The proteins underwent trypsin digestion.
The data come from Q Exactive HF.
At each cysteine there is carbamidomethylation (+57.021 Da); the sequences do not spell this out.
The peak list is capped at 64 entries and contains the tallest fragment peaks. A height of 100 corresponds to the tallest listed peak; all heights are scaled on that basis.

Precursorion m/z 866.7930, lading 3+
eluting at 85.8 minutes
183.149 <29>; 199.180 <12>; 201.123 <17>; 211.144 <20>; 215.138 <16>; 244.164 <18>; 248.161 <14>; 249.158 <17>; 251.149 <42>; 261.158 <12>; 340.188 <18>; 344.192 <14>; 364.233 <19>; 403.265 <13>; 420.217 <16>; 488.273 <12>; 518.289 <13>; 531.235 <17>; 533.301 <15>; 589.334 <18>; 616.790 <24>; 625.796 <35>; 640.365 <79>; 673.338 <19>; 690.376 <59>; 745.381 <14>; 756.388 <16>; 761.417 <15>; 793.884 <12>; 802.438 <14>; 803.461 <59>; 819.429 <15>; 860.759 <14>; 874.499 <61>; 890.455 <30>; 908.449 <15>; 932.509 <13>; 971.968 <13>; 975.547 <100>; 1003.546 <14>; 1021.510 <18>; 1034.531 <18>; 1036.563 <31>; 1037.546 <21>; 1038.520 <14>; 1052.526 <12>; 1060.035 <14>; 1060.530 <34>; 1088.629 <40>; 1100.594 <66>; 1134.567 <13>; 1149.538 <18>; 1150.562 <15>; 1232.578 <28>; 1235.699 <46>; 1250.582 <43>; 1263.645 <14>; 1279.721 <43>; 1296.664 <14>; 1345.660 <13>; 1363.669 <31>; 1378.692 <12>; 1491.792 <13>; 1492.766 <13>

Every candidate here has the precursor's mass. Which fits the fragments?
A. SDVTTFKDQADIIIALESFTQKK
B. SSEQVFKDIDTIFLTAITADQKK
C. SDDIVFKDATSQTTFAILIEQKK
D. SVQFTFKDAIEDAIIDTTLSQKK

The peptide is SSEQVFKDIDTIFLTAITADQKK (B). How many b and y ions does each candidate match? 1 for A, 15 for B, 1 for C and 1 for D.

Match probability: 99%
Fragment annotation: internal-TI = 215.138, internal-IF = 261.158, y3 = 403.265, y9^2 = 488.273, y4 = 518.289, b5 = 531.235, y5 = 589.334, b11-H2O^2 = 616.790, b11^2 = 625.796, y6-NH3 = 673.338, y6 = 690.376, y7 = 803.461, y8 = 874.499, y9 = 975.547, y10 = 1088.629, b10 = 1149.538, b11-H2O = 1232.578, y11 = 1235.699, b11 = 1250.582, b12-H2O = 1345.660, b12 = 1363.669